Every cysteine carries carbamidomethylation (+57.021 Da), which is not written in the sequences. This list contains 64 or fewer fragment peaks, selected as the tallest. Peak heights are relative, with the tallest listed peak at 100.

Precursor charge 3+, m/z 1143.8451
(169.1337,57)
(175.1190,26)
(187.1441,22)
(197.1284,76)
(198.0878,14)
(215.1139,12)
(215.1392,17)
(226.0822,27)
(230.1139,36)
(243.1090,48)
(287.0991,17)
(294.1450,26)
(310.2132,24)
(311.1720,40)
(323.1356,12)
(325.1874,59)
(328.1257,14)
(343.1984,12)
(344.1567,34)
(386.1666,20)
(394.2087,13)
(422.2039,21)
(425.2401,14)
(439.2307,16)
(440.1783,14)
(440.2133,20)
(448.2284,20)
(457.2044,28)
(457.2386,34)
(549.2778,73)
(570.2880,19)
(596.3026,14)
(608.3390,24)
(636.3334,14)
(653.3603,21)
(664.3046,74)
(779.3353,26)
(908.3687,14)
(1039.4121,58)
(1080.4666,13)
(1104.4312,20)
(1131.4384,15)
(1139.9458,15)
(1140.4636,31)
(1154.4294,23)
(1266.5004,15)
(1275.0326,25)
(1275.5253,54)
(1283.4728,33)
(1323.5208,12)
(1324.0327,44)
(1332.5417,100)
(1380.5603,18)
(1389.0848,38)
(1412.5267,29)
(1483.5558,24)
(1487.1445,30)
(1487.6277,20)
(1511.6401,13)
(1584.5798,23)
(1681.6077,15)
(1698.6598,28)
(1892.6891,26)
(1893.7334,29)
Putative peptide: ITQNPVIN(deam)GNVALSDGHNTAEEDMEDDTSWR
Certainty: 75%
Alternatives: ITQNPVINGN(deam)VALSDGHNTAEEDMEDDTSWR, 20%
Localization is not certain.
Protein match: Ubiquitin carboxyl-terminal hydrolase 7 (USP7, Q93009); Protein's organism: Homo sapiens; Observed mass: 3428.513 Da
Matched peaks (first sequence):
m/z 175.12: y1
m/z 187.14: a2
m/z 197.13: b2-H2O
m/z 215.11: int. QN-CO
m/z 215.14: b2
m/z 230.11: int. TQ
m/z 243.11: int. QN
m/z 287.10: int. N(deam)GN
m/z 310.21: int. PVI
m/z 311.17: int. NPV
m/z 325.19: b3-H2O
m/z 343.20: b3
m/z 344.16: int. TQN
m/z 386.17: int. N(deam)GNV
m/z 425.24: int. PVIN(deam)
m/z 439.23: b4-H2O
m/z 440.21: b4-NH3
m/z 448.23: y3
m/z 457.24: b4
m/z 549.28: y4
m/z 596.30: int. PVIN(deam)GN
m/z 636.33: b6-NH3
m/z 653.36: b6
m/z 664.30: y5
m/z 779.34: y6
m/z 908.37: y7
m/z 1039.41: y8
m/z 1104.43: y19²⁺
m/z 1131.44: y20-NH3²⁺
m/z 1139.95: y20²⁺
m/z 1154.43: y9
m/z 1266.50: y23-NH3²⁺
m/z 1275.03: y23²⁺
m/z 1275.53: y23²⁺ iso1
m/z 1283.47: y10
m/z 1323.52: y24-H2O²⁺
m/z 1324.03: y24-NH3²⁺
m/z 1332.54: y24²⁺
m/z 1380.56: y25-NH3²⁺
m/z 1389.08: y25²⁺
m/z 1412.53: y11
m/z 1483.56: y12
m/z 1487.14: y27²⁺
m/z 1681.61: y14-NH3
m/z 1698.66: y14

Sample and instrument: Origin (species): Homo sapiens. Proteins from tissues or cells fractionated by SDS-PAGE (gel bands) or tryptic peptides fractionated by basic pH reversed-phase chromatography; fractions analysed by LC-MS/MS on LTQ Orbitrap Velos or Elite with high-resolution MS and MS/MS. The sample: clinical group: histologically normal; time: adult; material: testis; extract: basic reversed-phase peptide fractionation; method: basic reversed-phase fractionation, LTQ Orbitrap Elite; fraction: 01. Digestion enzyme: trypsin. Note that fragmentation was by HCD.